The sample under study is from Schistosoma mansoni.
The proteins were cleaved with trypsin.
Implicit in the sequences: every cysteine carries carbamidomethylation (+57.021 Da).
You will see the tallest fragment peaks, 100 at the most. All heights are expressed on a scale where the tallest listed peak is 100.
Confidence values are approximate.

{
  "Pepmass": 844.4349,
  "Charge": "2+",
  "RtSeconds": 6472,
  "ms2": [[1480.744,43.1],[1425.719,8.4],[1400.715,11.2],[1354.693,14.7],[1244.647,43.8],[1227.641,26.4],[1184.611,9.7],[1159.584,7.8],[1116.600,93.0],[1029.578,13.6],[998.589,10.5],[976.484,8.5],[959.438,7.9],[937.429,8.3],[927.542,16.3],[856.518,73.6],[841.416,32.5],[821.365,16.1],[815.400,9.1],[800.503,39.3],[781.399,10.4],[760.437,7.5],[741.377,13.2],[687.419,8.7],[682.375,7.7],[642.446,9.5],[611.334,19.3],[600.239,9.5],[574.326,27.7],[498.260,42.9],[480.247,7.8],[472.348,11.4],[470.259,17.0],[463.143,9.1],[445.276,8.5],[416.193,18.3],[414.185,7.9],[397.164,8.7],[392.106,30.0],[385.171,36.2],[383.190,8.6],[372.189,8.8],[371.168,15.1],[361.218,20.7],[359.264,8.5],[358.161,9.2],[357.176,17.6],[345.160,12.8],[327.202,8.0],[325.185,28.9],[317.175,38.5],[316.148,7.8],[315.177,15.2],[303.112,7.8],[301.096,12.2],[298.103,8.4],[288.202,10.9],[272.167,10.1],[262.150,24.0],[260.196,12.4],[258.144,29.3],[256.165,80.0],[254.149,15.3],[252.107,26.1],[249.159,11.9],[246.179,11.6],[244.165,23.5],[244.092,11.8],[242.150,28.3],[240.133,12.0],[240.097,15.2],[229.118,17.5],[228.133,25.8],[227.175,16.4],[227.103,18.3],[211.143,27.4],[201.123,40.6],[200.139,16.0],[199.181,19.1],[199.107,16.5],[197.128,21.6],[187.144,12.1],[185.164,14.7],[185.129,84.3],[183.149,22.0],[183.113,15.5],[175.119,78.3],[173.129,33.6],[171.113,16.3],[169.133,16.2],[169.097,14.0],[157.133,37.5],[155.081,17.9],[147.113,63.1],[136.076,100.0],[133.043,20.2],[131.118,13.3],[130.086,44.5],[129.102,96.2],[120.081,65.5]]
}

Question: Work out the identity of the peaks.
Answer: 175.119 is y1+ | 262.150 is y2+ | 316.148 is b3+ | 361.218 is y3+ | 574.326 is y5+ | 687.419 is y6+ | 800.503 is y7+ | 1029.578 is y9+ | 1116.600 is y10+ | 1227.641 is y11-NH3+ | 1244.647 is y11+ | 1354.693 is y12-H2O+

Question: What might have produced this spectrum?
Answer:
1. SDIQQSNDLLNVVSR - 0.95
Another precursor seems to contribute: LAAICCAAPESAIIVK/2 at m/z 843.95, with 147.113 is y1+ | 185.129 is b2+ | 246.179 is y2+ | 256.165 is b3+ | 359.264 is y3+ | 472.348 is y4+ | 856.518 is y8+ | 998.589 is y10+